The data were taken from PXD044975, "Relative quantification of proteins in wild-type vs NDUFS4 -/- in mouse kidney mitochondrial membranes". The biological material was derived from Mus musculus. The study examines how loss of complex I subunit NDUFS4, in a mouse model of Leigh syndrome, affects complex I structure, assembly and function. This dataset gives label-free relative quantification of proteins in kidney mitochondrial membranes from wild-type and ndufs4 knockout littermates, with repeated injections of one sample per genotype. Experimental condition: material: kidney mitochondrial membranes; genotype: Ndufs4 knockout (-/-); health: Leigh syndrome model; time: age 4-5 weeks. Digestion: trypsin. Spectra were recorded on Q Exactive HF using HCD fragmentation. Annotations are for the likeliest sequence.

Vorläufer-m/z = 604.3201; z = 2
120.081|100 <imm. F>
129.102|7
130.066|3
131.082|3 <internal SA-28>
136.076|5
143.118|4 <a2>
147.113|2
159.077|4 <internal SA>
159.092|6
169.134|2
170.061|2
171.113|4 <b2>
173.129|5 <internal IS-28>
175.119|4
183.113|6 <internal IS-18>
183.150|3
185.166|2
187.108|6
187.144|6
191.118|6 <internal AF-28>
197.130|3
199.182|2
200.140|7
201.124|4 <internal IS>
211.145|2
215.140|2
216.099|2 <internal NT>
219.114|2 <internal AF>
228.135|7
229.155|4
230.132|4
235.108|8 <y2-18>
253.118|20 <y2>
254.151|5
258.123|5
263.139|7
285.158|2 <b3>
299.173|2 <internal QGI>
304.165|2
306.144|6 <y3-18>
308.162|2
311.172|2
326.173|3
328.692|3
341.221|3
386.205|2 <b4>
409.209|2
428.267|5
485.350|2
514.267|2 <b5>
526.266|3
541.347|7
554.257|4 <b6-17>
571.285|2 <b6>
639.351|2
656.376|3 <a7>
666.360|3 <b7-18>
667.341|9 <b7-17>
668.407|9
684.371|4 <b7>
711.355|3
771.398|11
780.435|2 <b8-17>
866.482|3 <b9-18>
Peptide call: LGNTQGIISAFS
Reliability: almost certain, 99%
Mods: none
Mass error: +1.0 ppm
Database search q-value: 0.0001
From protein: ATP synthase peripheral stalk subunit OSCP, mitochondrial (Atp5po, Q9DB20)
Residues: 118-129
Measured neutral mass: 1206.626 Da
Order not shown by the fragments: L1-G2, I8-A10, F11-S12